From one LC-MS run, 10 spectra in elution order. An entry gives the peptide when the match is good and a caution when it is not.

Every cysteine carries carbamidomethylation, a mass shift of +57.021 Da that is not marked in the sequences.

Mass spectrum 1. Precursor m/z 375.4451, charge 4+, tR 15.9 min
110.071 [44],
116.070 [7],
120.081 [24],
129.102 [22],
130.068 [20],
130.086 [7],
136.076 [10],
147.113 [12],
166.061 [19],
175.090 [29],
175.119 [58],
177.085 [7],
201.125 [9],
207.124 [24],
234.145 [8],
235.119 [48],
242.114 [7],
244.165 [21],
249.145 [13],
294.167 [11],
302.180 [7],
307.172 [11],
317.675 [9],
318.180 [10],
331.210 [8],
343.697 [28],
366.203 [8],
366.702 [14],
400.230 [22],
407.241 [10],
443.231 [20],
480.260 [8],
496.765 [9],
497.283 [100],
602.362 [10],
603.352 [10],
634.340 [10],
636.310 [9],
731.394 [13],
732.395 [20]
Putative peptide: RHLVLACHYDSK [90%]
Precursor error: +0.2 ppm
Matched intensity: 19%
Cleavages seen: 4 of 11
Peak labels: 147.113 -> y1 | 234.145 -> y2 | 175.090 -> y3++ | 294.167 -> b2 | 129.102 -> y1-H2O | 130.086 -> y1-NH3 | 110.071 -> imm. H | 136.076 -> imm. Y

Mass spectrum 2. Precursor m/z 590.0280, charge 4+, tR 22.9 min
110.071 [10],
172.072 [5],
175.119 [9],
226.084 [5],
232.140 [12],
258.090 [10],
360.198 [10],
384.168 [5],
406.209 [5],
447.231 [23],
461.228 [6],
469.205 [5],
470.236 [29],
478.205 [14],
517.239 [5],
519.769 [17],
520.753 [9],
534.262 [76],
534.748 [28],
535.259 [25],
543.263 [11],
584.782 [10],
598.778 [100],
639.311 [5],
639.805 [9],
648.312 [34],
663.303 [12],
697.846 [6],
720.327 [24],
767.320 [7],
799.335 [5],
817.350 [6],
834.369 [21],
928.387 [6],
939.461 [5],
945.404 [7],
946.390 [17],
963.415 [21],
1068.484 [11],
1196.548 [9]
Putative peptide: CPHTRDSTIQVVENGESSQGR [99%]
Precursor error: +0.1 ppm
Matched intensity: 78%
Cleavages seen: 15 of 20
Peak labels: 175.119 -> y1 | 232.140 -> y2 | 360.198 -> y3 | 447.231 -> y4 | 534.262 -> y5 | 663.303 -> y6 | 720.327 -> y7 | 834.369 -> y8 | 963.415 -> y9 | 258.090 -> b2 | 767.320 -> b6 | 384.168 -> b6++ | 478.205 -> b8++ | 1068.484 -> b9 | 534.748 -> b9++ | 1196.548 -> b10 | 598.778 -> b10++ | 648.312 -> b11++ | 697.846 -> b12++ | 517.239 -> y5-NH3 | 817.350 -> y8-NH3 | 945.404 -> y9-H2O | 946.390 -> y9-NH3 | 469.205 -> b8-H2O++ | 639.311 -> b11-H2O++ | 172.072 -> internal-NG | 110.071 -> imm. H

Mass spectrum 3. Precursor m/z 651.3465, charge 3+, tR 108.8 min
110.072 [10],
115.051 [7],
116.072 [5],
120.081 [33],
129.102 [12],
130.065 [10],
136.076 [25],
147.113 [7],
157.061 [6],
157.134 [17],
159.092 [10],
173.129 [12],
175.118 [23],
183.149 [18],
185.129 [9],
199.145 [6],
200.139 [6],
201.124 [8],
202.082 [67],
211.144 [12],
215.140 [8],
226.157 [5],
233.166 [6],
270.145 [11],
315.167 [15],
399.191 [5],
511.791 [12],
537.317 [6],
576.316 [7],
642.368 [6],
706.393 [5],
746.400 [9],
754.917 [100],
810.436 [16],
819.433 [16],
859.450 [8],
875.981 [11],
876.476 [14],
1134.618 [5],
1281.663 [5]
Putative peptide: SNLEPLFESYITNLRR [90%]
Precursor error: +0.7 ppm
Matched intensity: 70%
Cleavages seen: 7 of 15
Peak labels: 175.118 -> y1 | 511.791 -> y8++ | 576.316 -> y9++ | 706.393 -> y11++ | 754.917 -> y12++ | 819.433 -> y13++ | 875.981 -> y14++ | 202.082 -> b2 | 315.167 -> b3 | 642.368 -> y5-NH3 | 1281.663 -> y10-NH3 | 746.400 -> y12-NH3++ | 810.436 -> y13-H2O++ | 183.149 -> internal-PL-CO | 211.144 -> internal-PL | 215.140 -> internal-IT | 120.081 -> imm. F | 136.076 -> imm. Y | 876.476 -> y14++ 13C

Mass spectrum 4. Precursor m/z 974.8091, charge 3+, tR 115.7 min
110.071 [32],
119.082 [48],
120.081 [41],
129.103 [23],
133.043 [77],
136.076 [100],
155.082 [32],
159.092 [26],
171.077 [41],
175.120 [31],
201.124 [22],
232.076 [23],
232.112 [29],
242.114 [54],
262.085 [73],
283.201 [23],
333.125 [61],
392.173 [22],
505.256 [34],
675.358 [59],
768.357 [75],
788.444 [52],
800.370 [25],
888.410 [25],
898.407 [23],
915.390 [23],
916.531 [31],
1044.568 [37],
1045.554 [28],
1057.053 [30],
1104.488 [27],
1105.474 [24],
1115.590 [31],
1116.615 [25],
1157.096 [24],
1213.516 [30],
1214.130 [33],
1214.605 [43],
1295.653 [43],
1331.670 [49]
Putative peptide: TCAYDSLVIRDGDNNLAQQLAVLCGR [90%]
Precursor error: -2.4 ppm
Matched intensity: 43%
Cleavages seen: 10 of 25
Peak labels: 175.120 -> y1 | 392.173 -> y3 | 505.256 -> y4 | 675.358 -> y6 | 788.444 -> y7 | 1044.568 -> y9 | 1115.590 -> y10 | 1214.130 -> y22++ | 1295.653 -> y23++ | 262.085 -> b2 | 333.125 -> b3 | 133.043 -> imm. C(cam) | 136.076 -> imm. Y

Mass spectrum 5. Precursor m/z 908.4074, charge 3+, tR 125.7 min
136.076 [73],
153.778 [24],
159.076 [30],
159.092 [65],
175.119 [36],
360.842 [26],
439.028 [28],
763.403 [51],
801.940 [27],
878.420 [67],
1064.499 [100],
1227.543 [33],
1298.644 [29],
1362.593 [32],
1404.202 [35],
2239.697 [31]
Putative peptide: LSSDEMYLLDSGGQYWDGTTDITR [60%]; else anything else [40%]
Peak labels: 175.119 -> y1 | 878.420 -> y8 | 1064.499 -> y9 | 159.076 -> internal-GT | 136.076 -> imm. Y | 159.092 -> imm. W

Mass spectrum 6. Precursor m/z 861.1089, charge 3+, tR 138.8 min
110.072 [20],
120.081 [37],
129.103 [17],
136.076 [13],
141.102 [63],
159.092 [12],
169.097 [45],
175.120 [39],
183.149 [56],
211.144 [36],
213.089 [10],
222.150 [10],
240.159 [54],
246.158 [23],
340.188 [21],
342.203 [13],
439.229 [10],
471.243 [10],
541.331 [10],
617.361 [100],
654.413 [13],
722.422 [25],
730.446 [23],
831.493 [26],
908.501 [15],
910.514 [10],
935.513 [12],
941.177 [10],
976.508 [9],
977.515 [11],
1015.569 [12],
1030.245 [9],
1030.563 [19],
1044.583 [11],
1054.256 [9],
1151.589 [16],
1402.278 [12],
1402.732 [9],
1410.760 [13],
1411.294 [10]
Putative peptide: LDKIAIPDFGTGAMENWGLITYR [90%]
Precursor error: +0.1 ppm
Matched intensity: 24%
Cleavages seen: 7 of 22
Peak labels: 175.120 -> y1 | 439.229 -> y3 | 722.422 -> y6 | 908.501 -> y7 | 1151.589 -> y9 | 541.331 -> b5 | 654.413 -> b6 | 340.188 -> b3-NH3 | 120.081 -> imm. F | 136.076 -> imm. Y | 159.092 -> imm. W

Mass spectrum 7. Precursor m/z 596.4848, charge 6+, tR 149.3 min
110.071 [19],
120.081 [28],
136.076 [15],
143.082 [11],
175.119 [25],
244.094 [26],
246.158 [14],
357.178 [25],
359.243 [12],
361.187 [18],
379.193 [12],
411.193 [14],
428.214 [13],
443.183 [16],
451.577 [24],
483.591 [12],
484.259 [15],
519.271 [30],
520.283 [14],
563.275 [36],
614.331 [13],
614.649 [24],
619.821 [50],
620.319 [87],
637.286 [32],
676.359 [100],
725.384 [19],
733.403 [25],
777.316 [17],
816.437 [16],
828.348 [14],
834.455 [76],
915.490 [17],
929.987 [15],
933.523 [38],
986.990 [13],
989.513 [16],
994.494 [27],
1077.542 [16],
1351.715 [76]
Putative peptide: SGNTFRPEVHLLPPPSEELALNELVTLTCLAR [90%]
Precursor error: -0.3 ppm
Matched intensity: 74%
Cleavages seen: 14 of 31
Peak labels: 175.119 -> y1 | 246.158 -> y2 | 359.243 -> y3 | 519.271 -> y4 | 620.319 -> y5 | 733.403 -> y6 | 834.455 -> y7 | 933.523 -> y8 | 563.275 -> b10++ | 619.821 -> b11++ | 1351.715 -> b12 | 676.359 -> b12++ | 483.591 -> b13+++ | 929.987 -> b17++ | 994.494 -> b18++ | 816.437 -> y7-H2O | 1077.542 -> b20-H2O++ | 244.094 -> internal-NE | 357.178 -> internal-LNE | 428.214 -> internal-ALNE | 637.286 -> internal-PPPSEE | 110.071 -> imm. H | 120.081 -> imm. F

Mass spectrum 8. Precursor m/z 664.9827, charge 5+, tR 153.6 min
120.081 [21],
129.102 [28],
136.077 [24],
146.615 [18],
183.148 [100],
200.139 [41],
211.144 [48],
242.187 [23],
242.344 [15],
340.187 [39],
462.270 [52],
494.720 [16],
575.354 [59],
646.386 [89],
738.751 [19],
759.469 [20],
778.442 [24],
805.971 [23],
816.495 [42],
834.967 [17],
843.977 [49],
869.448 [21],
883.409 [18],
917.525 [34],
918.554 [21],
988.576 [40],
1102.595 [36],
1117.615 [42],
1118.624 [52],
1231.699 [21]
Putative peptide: LKELTLEDLKITGTMPPLPLEATGLALSSLR [90%]
Precursor error: +2.8 ppm
Matched intensity: 70%
Cleavages seen: 11 of 30
Peak labels: 462.270 -> y4 | 575.354 -> y5 | 646.386 -> y6 | 759.469 -> y7 | 816.495 -> y8 | 917.525 -> y9 | 988.576 -> y10 | 1117.615 -> y11 | 242.187 -> b2 | 778.442 -> b14++ | 843.977 -> b15++ | 834.967 -> b15-H2O++ | 183.148 -> internal-PL-CO | 211.144 -> internal-PL | 340.187 -> internal-PLE | 1118.624 -> y11 13C

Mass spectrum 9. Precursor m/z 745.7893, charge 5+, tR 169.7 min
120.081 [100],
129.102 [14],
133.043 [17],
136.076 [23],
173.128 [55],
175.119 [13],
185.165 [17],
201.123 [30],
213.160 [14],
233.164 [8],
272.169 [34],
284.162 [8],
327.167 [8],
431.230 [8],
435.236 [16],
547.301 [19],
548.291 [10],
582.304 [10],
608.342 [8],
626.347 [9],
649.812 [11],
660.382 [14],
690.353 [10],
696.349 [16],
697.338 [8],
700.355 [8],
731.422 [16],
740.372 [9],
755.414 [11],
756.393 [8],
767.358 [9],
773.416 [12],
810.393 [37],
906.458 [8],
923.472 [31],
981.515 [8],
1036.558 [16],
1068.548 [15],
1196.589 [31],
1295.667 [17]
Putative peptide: TVAAPSVFIFPPSDEQLKSGTASVVCLLNNFYPR [90%]
Precursor error: +3.5 ppm
Matched intensity: 72%
Cleavages seen: 13 of 33
Peak labels: 175.119 -> y1 | 272.169 -> y2 | 435.236 -> y3 | 582.304 -> y4 | 696.349 -> y5 | 810.393 -> y6 | 923.472 -> y7 | 1036.558 -> y8 | 1196.589 -> y9 | 1295.667 -> y10 | 201.123 -> b2 | 626.347 -> b7 | 773.416 -> b8 | 906.458 -> y7-NH3 | 608.342 -> b7-H2O | 755.414 -> b8-H2O | 173.128 -> a2 | 284.162 -> internal-PSV | 327.167 -> internal-AAPS | 431.230 -> internal-PSVF | 120.081 -> imm. F | 133.043 -> imm. C(cam) | 136.076 -> imm. Y

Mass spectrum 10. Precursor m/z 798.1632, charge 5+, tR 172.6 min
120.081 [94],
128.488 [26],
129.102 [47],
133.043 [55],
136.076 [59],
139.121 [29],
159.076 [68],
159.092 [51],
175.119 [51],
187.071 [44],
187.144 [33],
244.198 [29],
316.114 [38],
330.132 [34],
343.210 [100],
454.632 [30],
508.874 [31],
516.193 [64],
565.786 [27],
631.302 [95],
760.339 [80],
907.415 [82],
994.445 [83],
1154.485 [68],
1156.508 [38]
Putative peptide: DAEEAISQTIDTIVDM[Oxidation]IKNNVEQVCCSFECQPAR [90%]
Precursor error: -0.1 ppm
Matched intensity: 73%
Cleavages seen: 10 of 33
Peak labels: 175.119 -> y1 | 343.210 -> y3 | 631.302 -> y5 | 760.339 -> y6 | 907.415 -> y7 | 994.445 -> y8 | 1154.485 -> y9 | 187.071 -> b2 | 316.114 -> b3 | 516.193 -> b5 | 1156.508 -> b11-NH3 | 159.076 -> a2 | 330.132 -> internal-AEE | 120.081 -> imm. F | 133.043 -> imm. C(cam)

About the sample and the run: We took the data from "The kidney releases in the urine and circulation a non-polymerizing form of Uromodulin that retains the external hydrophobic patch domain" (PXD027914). Origin (species): Homo sapiens. The study asks whether a non-polymerizing form of uromodulin that keeps the external hydrophobic patch (THP+EHP) exists in urine and serum. Uromodulin was immunoprecipitated from human urine (after removing polymerizing THP) or from serum and digested with trypsin or chymotrypsin to map its C terminus by LC-MS/MS with different fragmentation modes. For digestion, trypsin was used. The technique used to fragment the peptides was HCD.